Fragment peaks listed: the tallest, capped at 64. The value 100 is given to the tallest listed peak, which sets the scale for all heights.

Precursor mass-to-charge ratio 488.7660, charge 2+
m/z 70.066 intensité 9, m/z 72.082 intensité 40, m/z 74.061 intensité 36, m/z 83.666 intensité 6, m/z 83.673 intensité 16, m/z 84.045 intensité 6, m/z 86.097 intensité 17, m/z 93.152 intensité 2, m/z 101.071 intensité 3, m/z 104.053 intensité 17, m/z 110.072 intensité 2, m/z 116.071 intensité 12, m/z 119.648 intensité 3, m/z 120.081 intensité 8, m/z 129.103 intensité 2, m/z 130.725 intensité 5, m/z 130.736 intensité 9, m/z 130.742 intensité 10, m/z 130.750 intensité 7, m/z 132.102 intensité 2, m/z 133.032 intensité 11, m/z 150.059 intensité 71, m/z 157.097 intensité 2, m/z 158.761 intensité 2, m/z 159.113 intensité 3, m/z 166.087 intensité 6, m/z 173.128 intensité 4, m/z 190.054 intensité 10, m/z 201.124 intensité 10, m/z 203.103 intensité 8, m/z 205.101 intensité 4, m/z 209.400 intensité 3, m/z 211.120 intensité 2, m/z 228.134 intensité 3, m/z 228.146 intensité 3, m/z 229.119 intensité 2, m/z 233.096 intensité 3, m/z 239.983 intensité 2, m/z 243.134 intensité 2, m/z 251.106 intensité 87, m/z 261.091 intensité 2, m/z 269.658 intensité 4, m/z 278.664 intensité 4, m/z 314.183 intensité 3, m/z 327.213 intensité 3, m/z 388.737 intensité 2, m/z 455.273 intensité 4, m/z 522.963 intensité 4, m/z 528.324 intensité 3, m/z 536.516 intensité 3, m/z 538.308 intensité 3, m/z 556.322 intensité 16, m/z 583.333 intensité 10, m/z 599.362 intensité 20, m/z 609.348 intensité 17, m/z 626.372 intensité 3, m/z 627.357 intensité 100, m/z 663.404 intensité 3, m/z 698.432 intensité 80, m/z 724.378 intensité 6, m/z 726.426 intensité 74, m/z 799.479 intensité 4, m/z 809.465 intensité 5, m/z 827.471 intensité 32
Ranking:
* ARVQTAVTM (confidence 0.99)
Formula: C40H73N13O13S
Calculated monoisotopic mass: 975.5172 Da
Precursor error: +0.3 ppm
Matched intensity: 77%
Bonds covered: 7 of 8
Observed mass: 975.517 Da
Order not shown by the fragments: A1-R2
Fragment annotation: immonium V = 72.082, immonium T = 74.061, immonium Q-NH3 = 84.045, immonium Q = 101.071, immonium M = 104.053, y1 = 150.059, internal-VT-CO = 173.128, internal-VT = 201.124, b2-NH3 = 211.120, internal-VQ = 228.134, b2 = 228.146, y2-H2O = 233.096, y2 = 251.106, b5-H2O^2 = 269.658, b5^2 = 278.664, b6^2 = 314.183, b3 = 327.213, b4 = 455.273, a5 = 528.324, b5-H2O = 538.308, b5 = 556.322, a6 = 599.362, b6-H2O = 609.348, b6 = 627.357, a7 = 698.432, b7 = 726.426, a8 = 799.479, b8-H2O = 809.465, b8 = 827.471

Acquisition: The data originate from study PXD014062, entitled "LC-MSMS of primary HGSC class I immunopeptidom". The sample comes from Homo sapiens. Sample details: material: ovarian tumor tissue; clinical group: high-grade serous ovarian carcinoma; extract: MHC class I immunoprecipitated peptides (W6/32). The peptides went into the measurement without being digested by a protease. Measured on Q Exactive HF.